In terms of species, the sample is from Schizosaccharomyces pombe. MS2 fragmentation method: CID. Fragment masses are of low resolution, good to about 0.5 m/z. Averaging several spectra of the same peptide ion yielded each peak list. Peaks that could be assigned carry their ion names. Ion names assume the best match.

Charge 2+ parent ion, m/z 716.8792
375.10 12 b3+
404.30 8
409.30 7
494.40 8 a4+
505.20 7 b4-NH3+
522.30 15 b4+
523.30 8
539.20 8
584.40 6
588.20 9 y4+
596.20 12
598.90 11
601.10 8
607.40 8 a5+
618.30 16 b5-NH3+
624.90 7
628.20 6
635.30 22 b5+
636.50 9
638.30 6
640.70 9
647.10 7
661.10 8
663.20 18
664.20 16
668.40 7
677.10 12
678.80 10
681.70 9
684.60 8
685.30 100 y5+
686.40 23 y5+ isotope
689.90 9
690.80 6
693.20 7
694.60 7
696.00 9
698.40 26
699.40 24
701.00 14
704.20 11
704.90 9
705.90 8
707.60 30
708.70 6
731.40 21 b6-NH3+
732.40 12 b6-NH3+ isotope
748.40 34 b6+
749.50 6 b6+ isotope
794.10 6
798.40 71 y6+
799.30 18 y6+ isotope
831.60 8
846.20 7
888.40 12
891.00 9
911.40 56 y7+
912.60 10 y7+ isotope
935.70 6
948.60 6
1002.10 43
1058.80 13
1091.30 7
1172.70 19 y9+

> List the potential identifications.
  IFNFIIPDYYK (prob. 99%)

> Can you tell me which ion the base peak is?
m/z 685.30 represents y5+, namely the last 5 residues (PDYYK), charge 1+.

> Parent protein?
Mitochondrial translation ATP-dependent RNA helicase mrh5 (mrh5, O74356), residues 541 to 551.

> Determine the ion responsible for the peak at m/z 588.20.
That peak, m/z 588.20, is y4+: the last 4 residues (DYYK), charge 1+.